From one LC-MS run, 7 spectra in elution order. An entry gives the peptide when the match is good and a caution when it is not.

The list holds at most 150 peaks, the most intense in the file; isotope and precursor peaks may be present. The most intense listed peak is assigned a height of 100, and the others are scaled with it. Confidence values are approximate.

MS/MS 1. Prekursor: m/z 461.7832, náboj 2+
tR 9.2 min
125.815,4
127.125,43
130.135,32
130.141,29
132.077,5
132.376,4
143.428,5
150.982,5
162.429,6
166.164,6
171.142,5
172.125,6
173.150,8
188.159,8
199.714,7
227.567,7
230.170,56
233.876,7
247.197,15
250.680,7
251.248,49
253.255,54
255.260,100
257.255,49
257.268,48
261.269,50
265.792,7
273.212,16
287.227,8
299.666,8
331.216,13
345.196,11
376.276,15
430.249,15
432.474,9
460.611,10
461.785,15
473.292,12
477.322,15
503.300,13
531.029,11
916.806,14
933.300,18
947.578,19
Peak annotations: none made
Best match: unknown

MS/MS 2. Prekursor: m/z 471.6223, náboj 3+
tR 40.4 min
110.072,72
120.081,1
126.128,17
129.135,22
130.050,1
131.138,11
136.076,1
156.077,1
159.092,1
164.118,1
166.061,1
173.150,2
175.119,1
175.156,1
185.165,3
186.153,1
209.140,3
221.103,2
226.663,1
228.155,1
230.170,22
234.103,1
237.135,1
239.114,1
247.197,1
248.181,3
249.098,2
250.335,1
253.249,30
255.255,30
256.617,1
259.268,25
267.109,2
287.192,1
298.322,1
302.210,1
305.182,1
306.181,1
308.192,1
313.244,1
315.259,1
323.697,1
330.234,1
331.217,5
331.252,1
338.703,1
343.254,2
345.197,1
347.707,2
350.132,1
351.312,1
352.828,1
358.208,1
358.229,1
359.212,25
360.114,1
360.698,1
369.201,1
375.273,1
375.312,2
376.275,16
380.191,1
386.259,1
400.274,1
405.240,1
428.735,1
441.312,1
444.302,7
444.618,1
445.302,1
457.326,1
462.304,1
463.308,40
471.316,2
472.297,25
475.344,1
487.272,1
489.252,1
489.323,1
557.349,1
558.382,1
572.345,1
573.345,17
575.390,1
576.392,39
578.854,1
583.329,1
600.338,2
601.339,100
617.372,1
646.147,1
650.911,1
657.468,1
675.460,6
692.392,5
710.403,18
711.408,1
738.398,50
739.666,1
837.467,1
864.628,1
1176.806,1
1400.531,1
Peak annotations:
mz,ion
110.072,imm(H)
126.128,reporter ion
129.135,reporter ion
131.138,reporter ion
209.140,internal HV-CO
230.170,whole tag
237.135,internal HV
239.114,internal EH-CO
249.098,internal EH-H2O
267.109,internal EH
331.217,a1
359.212,b1
360.698,b4-H2O++
376.275,y1
380.191,internal LEH
444.302,a2
445.302,a2 isotope
463.308,y2
558.382,y3-H2O
573.345,a3
576.392,y3
583.329,b3-H2O
601.339,b3
675.460,y4
710.403,a4
711.408,a4 isotope
738.398,b4
837.467,b5
Best match: [TMT6plex]-ELEHVISK[TMT6plex] [95%]

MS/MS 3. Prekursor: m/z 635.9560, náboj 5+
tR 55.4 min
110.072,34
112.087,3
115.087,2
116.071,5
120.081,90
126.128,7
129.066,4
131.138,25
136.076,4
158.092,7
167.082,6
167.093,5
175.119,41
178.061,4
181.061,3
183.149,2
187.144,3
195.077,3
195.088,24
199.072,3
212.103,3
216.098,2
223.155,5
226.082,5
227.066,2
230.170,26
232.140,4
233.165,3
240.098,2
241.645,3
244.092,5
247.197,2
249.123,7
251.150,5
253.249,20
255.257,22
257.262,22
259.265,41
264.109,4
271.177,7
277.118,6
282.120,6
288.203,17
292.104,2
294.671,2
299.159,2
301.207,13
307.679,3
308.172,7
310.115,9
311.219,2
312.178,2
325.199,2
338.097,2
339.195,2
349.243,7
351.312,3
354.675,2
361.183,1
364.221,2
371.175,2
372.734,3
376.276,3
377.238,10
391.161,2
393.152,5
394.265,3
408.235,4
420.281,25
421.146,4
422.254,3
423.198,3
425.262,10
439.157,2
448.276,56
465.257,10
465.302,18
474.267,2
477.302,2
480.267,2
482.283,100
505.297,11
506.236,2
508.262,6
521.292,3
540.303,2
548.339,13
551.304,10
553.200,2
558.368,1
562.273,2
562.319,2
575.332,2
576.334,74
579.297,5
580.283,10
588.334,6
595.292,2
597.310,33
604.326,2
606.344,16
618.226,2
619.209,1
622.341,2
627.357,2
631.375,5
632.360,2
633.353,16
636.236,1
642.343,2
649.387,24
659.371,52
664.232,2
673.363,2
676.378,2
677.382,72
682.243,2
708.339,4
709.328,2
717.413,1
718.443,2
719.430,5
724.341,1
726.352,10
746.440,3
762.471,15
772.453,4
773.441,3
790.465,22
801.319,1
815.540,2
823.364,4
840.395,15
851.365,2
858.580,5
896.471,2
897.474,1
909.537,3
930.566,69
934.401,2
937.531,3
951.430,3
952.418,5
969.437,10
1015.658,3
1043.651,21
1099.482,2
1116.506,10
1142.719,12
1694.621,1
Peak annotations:
mz,ion
110.072,imm(H)
112.087,imm(R-NH3)
126.128,reporter ion
131.138,reporter ion
158.092,y1-NH3
175.119,y1
230.170,whole tag
232.140,y2
361.183,y3
474.267,y4
632.360,p-H2O^5
673.363,y6
815.540,b3
930.566,b4
1015.658,a5
1043.651,b5
1142.719,b6
Best match: [TMT6plex]-K[TMT6plex]VEDIVPIATGHEREELQAQIEGR [75%]

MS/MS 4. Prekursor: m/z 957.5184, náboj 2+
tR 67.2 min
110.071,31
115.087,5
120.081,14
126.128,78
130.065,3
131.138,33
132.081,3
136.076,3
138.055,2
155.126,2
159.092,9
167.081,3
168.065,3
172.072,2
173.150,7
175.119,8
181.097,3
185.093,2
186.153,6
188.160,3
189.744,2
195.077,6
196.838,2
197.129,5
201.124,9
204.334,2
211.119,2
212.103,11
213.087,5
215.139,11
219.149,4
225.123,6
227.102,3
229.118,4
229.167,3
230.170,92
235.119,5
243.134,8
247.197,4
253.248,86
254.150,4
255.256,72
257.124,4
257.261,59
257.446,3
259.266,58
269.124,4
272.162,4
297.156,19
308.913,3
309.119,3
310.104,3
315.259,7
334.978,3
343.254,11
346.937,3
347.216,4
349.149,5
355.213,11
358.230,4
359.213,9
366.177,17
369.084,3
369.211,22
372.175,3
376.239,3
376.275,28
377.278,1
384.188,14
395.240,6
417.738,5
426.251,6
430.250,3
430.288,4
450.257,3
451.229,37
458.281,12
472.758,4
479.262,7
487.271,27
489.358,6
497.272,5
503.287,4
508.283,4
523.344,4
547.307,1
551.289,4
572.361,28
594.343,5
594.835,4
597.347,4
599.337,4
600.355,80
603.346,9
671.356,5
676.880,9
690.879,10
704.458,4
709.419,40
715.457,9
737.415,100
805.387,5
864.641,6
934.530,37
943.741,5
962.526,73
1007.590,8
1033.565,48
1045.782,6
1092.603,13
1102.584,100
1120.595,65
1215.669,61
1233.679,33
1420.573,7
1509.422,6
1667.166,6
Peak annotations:
mz,ion
110.071,imm(H)
120.081,imm(F)
126.128,reporter ion
131.138,reporter ion
230.170,whole tag
254.150,internal ASL-H2O
272.162,internal ASL
297.156,internal PQA
359.213,b1
384.188,internal PQAS
430.250,b2
487.271,b3
497.272,internal PQASL
508.283,b8-H2O++
572.361,a4
600.355,b4
690.879,b11++
709.419,a5
737.415,b5
934.530,a7
962.526,b7
1033.565,b8
1092.603,a9
1102.584,b9-H2O
1120.595,b9
1215.669,b10-H2O
1233.679,b10
Best match: [TMT6plex]-EAGLHPQASLFVELSS [75%]

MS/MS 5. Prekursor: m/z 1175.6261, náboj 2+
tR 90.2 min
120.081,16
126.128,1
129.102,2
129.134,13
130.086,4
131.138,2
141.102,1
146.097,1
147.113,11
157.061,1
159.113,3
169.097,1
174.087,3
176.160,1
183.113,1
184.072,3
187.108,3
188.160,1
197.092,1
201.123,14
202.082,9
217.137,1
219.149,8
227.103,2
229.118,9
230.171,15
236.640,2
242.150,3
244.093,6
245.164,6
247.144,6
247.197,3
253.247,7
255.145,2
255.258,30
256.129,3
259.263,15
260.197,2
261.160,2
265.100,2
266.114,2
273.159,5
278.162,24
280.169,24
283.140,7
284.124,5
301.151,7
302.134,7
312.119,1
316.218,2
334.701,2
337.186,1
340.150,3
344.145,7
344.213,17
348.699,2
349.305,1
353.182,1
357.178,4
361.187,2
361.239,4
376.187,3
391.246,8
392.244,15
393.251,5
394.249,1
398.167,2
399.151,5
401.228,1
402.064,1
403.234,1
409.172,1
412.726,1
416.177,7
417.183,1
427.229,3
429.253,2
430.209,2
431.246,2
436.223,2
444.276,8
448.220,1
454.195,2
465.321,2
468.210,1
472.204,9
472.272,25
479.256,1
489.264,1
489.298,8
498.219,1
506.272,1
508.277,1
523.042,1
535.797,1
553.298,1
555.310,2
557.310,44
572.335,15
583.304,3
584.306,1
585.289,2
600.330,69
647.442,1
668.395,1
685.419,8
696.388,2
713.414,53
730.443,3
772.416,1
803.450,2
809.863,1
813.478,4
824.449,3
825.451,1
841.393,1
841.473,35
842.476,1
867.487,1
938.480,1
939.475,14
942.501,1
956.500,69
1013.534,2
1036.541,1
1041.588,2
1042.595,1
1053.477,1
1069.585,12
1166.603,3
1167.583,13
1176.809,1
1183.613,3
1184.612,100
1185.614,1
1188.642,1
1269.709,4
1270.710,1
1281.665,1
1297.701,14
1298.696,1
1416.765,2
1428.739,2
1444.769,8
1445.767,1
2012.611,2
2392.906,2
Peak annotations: none made
Best match: not identified

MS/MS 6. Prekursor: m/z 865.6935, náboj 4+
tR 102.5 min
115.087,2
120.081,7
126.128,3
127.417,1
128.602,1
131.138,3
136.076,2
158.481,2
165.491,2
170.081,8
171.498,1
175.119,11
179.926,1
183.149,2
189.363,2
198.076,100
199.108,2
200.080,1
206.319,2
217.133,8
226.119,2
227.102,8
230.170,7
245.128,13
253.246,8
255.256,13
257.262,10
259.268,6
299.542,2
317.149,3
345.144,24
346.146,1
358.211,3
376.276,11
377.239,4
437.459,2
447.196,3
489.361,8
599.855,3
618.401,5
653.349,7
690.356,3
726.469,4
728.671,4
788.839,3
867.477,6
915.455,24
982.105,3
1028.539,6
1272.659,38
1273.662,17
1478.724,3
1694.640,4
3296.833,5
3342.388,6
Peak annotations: none made
Best match: unknown

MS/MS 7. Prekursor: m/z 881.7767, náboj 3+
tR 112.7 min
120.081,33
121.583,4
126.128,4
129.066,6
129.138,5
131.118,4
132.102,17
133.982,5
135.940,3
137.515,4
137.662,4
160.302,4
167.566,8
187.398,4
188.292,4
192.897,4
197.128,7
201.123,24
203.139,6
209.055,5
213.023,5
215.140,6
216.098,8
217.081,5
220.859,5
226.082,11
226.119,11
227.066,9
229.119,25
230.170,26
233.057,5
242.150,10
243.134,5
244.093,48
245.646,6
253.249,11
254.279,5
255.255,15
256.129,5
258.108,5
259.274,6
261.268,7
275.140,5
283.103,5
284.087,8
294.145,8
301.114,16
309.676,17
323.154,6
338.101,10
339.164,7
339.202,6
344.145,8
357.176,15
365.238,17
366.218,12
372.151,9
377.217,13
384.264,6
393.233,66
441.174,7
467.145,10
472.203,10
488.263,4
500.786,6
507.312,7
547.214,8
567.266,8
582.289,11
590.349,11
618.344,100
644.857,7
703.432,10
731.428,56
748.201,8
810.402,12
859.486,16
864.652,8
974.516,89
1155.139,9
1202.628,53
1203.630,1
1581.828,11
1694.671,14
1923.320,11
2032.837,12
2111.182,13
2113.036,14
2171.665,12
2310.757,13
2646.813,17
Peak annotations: none made
Best match: unassigned

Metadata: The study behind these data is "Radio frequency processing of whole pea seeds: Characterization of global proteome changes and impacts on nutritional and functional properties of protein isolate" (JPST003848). The sample was taken from Lathyrus oleraceus subsp. oleraceus. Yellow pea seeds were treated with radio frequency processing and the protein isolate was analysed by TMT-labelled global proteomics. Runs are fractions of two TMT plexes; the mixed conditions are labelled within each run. Recorded for this sample: material: seed protein isolate. The enzyme used for digestion was trypsin. Acquisition instrument: Q Exactive.